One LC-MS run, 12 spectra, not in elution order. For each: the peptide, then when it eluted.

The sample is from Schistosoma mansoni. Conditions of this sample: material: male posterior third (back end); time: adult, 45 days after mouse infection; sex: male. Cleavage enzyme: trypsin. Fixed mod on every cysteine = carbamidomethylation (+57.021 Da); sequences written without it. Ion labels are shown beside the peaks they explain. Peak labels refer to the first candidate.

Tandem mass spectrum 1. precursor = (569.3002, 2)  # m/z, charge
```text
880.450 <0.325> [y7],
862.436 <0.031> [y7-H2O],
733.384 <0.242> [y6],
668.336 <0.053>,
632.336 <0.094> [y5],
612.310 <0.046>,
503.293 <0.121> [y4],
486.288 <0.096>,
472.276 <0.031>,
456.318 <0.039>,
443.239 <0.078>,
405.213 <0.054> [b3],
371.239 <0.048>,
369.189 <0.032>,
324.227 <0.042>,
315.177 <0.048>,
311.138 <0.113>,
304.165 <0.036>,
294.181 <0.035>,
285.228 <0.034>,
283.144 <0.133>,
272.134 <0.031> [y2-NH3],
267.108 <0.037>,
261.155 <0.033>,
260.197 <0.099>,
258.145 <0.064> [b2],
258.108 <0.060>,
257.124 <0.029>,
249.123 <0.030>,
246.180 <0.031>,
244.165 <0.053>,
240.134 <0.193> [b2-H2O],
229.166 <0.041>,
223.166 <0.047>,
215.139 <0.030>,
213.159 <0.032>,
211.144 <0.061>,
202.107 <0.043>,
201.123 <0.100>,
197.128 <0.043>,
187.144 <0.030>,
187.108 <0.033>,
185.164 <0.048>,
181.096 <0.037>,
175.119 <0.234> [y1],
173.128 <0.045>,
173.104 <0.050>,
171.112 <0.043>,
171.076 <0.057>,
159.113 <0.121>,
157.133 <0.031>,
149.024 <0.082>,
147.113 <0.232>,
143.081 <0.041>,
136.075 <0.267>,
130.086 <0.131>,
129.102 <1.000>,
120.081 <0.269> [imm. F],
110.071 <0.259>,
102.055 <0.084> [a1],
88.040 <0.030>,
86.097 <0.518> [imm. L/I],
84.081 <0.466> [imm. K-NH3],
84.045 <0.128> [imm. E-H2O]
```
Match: EKFTETLNR
Confidence: firm, 99%
Recorded at 29.3 min

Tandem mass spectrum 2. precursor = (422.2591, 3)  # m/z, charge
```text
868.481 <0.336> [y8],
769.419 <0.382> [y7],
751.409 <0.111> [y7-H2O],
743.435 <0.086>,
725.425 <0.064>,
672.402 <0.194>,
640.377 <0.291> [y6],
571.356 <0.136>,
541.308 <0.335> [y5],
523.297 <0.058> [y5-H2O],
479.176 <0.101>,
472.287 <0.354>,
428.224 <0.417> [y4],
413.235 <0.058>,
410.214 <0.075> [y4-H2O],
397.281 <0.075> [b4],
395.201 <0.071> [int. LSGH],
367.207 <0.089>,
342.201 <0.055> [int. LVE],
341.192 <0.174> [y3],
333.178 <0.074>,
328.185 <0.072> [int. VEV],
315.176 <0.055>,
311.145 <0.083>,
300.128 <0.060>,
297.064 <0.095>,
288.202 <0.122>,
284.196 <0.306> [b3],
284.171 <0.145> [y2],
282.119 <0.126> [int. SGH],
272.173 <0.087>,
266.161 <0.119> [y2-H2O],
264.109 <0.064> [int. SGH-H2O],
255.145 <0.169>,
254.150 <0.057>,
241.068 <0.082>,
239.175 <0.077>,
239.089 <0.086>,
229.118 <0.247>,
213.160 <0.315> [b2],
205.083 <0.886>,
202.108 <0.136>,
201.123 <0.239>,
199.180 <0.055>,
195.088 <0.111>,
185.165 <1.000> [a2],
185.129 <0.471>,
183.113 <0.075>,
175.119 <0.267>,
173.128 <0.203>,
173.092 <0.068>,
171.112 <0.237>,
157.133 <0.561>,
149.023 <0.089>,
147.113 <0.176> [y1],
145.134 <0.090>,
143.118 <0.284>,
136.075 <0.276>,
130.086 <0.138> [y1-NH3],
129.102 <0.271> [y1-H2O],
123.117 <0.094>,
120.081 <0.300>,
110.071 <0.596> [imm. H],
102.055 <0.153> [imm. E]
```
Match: LVALVEVLSGHK
Confidence: firm, 99%
Recorded at 108.4 min

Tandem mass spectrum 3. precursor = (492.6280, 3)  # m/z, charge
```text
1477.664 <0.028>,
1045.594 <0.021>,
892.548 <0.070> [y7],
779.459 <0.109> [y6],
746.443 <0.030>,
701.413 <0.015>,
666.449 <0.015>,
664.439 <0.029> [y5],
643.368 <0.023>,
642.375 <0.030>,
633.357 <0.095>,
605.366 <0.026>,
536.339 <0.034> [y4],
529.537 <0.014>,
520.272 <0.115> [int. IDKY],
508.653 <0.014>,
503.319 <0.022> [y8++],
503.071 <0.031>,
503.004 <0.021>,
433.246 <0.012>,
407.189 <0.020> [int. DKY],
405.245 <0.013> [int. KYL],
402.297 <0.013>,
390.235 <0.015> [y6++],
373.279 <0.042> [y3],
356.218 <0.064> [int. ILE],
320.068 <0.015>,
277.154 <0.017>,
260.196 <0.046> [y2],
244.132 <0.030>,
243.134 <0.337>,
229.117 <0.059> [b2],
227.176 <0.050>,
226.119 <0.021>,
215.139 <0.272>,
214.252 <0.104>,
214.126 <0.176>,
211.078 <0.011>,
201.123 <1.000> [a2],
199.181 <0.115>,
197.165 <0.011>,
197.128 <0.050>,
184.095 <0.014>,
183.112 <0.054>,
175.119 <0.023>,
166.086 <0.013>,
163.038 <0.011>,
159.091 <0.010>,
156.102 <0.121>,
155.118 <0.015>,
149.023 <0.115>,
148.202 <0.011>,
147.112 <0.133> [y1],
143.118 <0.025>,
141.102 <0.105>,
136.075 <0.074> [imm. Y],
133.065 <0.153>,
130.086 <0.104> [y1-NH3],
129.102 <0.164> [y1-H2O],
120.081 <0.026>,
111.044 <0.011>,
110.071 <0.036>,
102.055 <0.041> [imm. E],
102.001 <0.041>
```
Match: DILELIDKYLIK
Confidence: firm, 99%
Recorded at 200.6 min

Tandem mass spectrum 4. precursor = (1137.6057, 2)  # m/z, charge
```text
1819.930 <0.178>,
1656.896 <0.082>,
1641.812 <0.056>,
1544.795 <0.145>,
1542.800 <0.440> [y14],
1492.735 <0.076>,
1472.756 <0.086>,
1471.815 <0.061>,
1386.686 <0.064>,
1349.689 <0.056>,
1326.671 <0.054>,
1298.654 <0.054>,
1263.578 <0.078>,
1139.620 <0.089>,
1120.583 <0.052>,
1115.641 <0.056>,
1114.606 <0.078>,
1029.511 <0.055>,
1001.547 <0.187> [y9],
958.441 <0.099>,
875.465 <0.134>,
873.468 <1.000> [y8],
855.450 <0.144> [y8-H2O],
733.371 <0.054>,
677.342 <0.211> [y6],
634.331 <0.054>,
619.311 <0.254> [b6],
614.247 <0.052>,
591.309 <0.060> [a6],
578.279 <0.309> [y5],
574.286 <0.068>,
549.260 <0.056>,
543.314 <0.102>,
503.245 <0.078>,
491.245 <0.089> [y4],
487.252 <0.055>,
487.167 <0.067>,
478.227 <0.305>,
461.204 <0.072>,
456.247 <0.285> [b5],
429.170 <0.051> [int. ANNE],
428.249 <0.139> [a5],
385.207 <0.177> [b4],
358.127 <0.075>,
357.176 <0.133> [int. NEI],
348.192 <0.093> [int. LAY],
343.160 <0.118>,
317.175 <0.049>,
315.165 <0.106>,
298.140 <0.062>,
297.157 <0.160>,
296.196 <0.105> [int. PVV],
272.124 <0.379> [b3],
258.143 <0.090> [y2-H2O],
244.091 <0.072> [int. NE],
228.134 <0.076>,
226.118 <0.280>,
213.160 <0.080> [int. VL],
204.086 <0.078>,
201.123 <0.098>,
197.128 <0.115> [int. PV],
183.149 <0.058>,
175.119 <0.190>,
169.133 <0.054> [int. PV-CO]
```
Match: GDVLAYIANNEIKPVVSSQEK
Confidence: firm, 99%
Recorded at 137.3 min

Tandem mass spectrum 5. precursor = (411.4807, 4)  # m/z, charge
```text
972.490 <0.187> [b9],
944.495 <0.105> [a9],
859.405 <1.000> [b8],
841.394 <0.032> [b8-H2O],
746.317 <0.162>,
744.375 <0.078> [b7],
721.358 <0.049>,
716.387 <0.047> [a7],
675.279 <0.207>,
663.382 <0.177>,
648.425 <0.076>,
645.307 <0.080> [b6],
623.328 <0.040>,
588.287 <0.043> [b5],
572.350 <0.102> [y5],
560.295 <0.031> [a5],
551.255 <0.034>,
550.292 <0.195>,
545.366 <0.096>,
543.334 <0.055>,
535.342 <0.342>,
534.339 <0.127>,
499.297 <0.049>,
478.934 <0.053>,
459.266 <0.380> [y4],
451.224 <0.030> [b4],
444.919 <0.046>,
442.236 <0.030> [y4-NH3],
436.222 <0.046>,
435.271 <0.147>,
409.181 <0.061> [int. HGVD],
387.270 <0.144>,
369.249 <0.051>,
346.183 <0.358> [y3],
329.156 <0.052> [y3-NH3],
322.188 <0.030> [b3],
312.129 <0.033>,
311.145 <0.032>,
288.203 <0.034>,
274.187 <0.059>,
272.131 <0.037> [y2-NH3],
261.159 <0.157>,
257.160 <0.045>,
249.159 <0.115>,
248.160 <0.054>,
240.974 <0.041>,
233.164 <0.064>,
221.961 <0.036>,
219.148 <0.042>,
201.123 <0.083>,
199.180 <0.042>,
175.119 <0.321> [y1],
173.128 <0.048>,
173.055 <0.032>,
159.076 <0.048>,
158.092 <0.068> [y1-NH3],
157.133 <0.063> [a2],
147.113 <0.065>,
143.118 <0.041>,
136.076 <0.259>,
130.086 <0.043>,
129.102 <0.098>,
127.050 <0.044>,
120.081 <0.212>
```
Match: IAHEHGVDLVIIGNR
Confidence: firm, 99%
Recorded at 72.4 min

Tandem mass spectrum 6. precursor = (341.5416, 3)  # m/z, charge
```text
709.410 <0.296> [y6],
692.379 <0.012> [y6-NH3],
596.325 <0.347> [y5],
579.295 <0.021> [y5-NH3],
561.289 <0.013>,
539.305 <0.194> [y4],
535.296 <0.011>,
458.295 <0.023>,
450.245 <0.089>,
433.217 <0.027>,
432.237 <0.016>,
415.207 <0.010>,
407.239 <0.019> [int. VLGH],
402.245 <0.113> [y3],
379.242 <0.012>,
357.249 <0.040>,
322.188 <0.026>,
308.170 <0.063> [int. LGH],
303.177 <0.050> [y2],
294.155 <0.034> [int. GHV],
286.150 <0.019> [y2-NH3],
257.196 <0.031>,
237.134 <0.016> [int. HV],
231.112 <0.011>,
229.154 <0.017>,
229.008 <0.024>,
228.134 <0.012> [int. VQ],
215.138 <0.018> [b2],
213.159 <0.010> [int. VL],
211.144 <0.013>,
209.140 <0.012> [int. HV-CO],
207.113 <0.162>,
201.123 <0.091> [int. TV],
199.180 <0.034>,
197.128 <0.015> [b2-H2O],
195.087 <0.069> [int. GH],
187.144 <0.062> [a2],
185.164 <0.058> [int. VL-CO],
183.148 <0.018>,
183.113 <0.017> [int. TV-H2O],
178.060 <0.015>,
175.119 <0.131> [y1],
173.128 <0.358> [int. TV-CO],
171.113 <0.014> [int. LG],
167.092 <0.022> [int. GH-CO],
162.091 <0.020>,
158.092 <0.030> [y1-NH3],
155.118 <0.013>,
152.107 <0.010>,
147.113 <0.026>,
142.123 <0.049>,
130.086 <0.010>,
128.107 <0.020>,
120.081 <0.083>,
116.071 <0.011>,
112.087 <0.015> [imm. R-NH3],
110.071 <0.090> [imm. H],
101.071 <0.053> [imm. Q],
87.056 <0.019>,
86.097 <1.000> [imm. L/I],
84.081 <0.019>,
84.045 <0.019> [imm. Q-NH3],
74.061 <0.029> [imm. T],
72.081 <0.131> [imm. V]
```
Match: ITVLGHVQR
Confidence: firm, 99%
Recorded at 33.7 min

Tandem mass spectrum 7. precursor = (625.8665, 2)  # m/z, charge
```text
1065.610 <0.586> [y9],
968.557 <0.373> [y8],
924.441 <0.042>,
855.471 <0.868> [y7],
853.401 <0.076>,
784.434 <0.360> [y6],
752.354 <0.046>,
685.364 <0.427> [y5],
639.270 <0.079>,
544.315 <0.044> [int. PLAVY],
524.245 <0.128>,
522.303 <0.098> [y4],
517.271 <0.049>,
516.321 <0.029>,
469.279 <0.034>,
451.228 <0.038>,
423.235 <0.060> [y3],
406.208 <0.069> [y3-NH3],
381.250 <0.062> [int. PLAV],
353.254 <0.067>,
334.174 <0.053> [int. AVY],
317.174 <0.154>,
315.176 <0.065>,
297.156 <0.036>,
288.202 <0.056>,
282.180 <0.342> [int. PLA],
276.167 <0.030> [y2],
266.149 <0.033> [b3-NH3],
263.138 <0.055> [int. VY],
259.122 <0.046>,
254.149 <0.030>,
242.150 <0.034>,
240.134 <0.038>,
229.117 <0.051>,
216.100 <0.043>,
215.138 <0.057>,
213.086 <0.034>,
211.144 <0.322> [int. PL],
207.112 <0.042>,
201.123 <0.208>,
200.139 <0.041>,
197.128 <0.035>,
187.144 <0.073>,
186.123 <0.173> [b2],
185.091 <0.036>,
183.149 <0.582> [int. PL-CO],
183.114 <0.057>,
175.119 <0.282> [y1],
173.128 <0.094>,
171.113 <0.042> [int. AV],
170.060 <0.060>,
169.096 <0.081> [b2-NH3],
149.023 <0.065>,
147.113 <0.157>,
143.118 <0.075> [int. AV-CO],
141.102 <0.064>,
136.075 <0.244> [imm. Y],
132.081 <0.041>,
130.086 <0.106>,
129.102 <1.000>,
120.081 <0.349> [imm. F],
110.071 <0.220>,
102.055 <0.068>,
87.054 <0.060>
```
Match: GKPLAVYVFTR
Confidence: firm, 99%
Recorded at 78.6 min

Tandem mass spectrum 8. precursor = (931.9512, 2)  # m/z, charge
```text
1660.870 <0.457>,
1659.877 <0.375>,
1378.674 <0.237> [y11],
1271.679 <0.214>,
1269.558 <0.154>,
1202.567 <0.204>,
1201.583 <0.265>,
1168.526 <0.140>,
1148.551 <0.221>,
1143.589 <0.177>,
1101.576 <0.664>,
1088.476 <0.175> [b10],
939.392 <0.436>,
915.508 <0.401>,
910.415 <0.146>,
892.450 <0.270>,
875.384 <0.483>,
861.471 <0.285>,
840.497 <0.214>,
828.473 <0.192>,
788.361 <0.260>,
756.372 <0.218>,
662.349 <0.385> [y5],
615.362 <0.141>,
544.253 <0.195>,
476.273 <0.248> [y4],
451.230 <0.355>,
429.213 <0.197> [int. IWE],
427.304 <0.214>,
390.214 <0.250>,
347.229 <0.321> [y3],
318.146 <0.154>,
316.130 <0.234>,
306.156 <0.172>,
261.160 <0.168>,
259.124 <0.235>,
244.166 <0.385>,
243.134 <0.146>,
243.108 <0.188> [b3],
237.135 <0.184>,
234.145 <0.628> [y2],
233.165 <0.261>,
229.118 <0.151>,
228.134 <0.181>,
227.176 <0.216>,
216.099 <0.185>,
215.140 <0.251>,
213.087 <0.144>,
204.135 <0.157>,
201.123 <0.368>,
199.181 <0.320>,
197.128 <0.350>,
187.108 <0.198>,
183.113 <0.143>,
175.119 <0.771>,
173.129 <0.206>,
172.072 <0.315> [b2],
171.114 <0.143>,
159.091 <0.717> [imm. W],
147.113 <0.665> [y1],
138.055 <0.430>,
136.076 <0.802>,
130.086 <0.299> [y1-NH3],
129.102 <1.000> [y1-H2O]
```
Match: GNANKDEIDMIWEISK
Confidence: firm, 99%
Recorded at 124.2 min

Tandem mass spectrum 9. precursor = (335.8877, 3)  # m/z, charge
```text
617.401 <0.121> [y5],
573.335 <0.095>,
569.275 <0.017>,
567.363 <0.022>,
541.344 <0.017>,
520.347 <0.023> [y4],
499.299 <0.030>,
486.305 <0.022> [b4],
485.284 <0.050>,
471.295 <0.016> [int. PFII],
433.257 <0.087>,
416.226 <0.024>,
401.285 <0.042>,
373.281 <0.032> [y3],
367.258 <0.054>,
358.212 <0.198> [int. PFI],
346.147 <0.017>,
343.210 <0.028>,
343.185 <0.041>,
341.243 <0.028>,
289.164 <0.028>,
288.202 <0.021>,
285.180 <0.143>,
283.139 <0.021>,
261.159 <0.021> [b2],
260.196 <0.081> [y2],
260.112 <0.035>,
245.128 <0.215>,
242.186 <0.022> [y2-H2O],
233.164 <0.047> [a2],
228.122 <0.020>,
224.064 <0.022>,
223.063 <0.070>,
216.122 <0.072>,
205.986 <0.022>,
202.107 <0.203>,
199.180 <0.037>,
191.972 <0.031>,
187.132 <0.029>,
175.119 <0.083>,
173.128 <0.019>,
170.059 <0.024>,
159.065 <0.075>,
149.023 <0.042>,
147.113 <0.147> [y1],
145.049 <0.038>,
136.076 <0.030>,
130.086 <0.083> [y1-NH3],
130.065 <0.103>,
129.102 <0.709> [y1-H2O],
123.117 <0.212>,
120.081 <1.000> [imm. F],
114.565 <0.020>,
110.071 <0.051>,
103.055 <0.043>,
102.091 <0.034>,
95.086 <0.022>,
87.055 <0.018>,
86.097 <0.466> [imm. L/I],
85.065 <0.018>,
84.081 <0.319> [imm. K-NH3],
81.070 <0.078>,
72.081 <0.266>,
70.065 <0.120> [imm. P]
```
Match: FLKPFIIK
Confidence: firm, 99%
Recorded at 84.3 min

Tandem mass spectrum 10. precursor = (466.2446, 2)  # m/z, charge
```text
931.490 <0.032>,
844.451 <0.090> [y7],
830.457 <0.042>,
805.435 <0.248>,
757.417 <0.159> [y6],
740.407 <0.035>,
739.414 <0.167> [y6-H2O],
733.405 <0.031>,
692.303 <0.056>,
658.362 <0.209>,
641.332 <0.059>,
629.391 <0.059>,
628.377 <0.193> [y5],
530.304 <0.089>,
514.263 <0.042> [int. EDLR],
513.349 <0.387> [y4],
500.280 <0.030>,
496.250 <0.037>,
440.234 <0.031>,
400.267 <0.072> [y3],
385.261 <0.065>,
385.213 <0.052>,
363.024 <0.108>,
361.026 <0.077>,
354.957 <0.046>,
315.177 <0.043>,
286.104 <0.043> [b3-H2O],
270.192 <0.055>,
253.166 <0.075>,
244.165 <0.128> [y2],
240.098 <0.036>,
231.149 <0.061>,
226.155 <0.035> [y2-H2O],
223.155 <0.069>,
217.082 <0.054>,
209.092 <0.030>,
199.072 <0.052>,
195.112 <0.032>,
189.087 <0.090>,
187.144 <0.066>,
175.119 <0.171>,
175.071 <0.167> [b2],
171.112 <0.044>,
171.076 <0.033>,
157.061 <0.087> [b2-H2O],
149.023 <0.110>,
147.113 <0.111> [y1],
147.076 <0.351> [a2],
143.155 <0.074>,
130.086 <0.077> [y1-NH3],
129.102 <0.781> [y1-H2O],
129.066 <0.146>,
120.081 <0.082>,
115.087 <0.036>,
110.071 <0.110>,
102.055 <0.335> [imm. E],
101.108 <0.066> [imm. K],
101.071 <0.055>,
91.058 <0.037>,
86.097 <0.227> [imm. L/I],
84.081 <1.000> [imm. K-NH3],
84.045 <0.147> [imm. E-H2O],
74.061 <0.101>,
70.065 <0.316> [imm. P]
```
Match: SSEDLRPK
Confidence: firm, 99%
Recorded at 13.4 min

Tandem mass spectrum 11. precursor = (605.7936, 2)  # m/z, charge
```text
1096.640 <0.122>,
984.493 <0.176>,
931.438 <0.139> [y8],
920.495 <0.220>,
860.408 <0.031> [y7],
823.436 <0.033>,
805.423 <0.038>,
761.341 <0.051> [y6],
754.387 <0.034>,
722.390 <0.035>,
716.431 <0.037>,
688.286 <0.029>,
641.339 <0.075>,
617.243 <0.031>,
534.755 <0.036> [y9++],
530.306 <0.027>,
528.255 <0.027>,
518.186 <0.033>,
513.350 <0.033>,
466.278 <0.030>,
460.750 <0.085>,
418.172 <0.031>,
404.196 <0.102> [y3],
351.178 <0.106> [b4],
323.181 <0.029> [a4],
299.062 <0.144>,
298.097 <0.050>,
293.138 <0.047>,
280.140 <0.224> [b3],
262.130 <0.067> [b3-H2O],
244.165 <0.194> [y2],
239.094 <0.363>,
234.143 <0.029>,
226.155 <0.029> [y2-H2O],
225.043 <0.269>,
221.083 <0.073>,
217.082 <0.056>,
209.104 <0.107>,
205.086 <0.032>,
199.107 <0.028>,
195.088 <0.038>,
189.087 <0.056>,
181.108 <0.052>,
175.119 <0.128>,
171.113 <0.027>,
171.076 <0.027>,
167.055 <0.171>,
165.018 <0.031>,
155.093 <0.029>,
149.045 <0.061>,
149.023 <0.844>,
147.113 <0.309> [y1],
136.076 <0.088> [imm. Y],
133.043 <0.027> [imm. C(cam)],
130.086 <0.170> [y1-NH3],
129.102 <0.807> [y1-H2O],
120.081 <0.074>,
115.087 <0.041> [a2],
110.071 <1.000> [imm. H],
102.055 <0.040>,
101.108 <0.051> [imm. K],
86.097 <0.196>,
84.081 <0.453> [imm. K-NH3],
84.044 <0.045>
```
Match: AAHAVGYHCPK
Confidence: firm, 99%
Recorded at 13.7 min

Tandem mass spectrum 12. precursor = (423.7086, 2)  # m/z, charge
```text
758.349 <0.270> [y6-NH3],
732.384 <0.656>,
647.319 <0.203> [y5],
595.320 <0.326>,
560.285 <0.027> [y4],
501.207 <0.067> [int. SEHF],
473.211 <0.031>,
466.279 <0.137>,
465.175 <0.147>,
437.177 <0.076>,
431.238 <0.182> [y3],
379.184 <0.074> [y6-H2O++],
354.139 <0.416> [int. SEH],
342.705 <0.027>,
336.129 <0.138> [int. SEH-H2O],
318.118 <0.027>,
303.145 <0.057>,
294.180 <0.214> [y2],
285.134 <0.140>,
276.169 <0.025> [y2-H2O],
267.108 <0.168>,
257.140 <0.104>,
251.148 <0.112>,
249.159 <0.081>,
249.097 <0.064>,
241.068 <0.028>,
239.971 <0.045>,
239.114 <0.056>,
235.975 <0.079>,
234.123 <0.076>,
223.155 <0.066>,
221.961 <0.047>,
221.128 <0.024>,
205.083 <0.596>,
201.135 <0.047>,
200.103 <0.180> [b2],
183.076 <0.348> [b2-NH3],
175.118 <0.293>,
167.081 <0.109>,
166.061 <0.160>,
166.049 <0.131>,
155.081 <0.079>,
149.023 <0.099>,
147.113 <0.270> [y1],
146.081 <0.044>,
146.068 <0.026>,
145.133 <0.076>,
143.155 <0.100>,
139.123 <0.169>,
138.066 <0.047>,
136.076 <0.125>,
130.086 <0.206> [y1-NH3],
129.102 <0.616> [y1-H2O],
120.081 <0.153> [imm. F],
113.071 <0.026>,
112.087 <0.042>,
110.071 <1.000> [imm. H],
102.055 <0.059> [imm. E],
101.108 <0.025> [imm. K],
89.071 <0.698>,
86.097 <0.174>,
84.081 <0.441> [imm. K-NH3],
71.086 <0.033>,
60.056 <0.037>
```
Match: AQSEHFK
Confidence: firm, 99%
Recorded at 11.9 min